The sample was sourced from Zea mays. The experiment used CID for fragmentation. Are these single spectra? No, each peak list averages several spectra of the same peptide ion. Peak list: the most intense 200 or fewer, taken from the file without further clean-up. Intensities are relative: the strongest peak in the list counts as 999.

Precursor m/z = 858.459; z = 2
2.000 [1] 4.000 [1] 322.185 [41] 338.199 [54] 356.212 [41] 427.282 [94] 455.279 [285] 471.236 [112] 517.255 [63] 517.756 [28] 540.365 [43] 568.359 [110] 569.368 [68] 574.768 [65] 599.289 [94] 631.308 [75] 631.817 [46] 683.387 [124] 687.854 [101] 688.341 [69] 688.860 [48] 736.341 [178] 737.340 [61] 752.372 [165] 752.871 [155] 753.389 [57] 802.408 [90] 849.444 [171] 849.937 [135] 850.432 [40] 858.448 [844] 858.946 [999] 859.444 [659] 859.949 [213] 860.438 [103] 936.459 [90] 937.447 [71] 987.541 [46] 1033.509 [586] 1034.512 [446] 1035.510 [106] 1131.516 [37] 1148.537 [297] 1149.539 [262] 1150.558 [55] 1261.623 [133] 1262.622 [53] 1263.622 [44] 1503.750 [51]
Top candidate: LVELLDPSLHNYFR
P(correct): 0.99
Molecular formula: C80H122N20O22
Calculated monoisotopic mass: 1714.9043 Da
Share of listed intensity explained: 92%
Stretches of unproven order: L1-V2, N11-Y12, F13-R14
Explained peaks:
322.185  y2
338.199  internal ELL-H2O
356.212  internal ELL
427.282  a4
455.279  b4
471.236  internal ELLD
517.255  y8++
517.756  y8++ M+1
540.365  a5
568.359  b5
569.368  b5 M+1
574.768  y9++
599.289  y4
631.308  y10++
631.817  y10++ M+1
683.387  b6
687.854  y11++
736.341  y5
737.340  y5 M+1
752.372  y12++
752.871  y12++ M+1
849.444  y6
858.448  prec++
858.946  prec++ M+1
859.444  prec++ M+2
859.949  prec++ M+3
936.459  y7
937.447  y7 M+1
1033.509  y8
1034.512  y8 M+1
1035.510  y8 M+2
1131.516  y9-NH3
1148.537  y9
1149.539  y9 M+1
1150.558  y9 M+2
1261.623  y10
1262.622  y10 M+1
1263.622  y10 M+2
1503.750  y12